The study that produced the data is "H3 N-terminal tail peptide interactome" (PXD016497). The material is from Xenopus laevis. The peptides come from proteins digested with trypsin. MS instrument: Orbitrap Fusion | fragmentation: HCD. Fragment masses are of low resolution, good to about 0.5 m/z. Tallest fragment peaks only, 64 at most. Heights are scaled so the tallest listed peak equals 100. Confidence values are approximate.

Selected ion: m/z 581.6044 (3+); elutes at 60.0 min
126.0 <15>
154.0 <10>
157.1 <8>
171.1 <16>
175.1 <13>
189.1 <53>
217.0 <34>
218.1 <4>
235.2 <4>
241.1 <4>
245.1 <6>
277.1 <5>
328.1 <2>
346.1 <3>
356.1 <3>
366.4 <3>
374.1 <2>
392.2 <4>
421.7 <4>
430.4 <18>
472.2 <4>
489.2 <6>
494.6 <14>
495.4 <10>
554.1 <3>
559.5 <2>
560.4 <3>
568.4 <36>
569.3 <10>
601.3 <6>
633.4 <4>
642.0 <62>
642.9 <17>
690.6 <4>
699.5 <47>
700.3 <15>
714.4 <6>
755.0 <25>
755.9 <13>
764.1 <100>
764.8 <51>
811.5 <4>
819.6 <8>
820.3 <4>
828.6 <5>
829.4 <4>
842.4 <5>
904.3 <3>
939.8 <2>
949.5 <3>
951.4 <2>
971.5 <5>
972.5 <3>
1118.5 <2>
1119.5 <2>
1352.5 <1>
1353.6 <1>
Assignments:
mz,ion
157.1,y1-H2O
175.1,y1
189.1,a2
217.0,b2
245.1,y4^2
328.1,b3-H2O
346.1,b3
366.4,y6^2
430.4,y7^2
472.2,y4-NH3
489.2,y4
494.6,y8^2
568.4,y9^2
601.3,y5-NH3
642.0,y10^2
699.5,y11^2
714.4,y6-NH3
755.0,b6 or y12-H2O^2
764.1,y12^2
828.6,y13^2
842.4,y7-NH3
971.5,y8-NH3
972.5,y8-NH3 13C
1118.5,y9-NH3
1119.5,y9-NH3 13C
Best candidate: SEEDFFEQLESARR
How sure: secure, 99%
Modified residues: none; Calculated monoisotopic mass: 1741.7907 Da; Mass error: +0.4 ppm; Share of listed intensity explained: 67%; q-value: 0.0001; Observed mass: 1741.791 Da